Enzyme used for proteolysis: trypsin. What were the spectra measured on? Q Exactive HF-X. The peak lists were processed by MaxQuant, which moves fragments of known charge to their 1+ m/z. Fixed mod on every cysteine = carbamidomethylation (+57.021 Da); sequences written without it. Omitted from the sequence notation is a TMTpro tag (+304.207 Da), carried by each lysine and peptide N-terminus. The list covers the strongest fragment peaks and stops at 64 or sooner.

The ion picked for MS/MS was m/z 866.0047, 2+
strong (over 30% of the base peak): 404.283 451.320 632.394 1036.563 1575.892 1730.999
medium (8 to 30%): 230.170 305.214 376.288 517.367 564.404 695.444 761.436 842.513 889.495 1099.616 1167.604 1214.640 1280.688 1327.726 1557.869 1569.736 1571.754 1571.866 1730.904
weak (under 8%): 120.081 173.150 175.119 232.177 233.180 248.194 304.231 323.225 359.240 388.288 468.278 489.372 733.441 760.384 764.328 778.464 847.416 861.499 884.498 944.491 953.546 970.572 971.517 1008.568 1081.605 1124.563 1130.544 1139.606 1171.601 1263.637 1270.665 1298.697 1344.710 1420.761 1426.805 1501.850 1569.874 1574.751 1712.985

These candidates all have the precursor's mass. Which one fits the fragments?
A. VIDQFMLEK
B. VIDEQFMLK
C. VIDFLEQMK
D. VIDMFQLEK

B - VIDEQFMLK. Matched b and y ions: 8 for A, 16 for B, 8 for C and 8 for D.

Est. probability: 99%
Peak annotations: [(451.320, "y1 +K"), (564.404, "y2 +L"), (695.444, "y3 +M"), (842.513, "y4 +F"), (970.572, "y5 +Q"), (1099.616, "y6 +E"), (1214.640, "y7 +D"), (1327.726, "y8 +I"), (404.283, "b1 +V"), (517.367, "b2 +I"), (632.394, "b3 +D"), (761.436, "b4 +E"), (889.495, "b5 +Q"), (1036.563, "b6 +F"), (1167.604, "b7 +M"), (1280.688, "b8 +L"), (953.546, "y5-NH3"), (1081.605, "y6-H2O"), (376.288, "a1"), (489.372, "a2"), (733.441, "a4"), (861.499, "a5"), (1008.568, "a6"), (1139.606, "a7"), (1730.999, "parent"), (120.081, "F immonium"), (305.214, "tag ion")]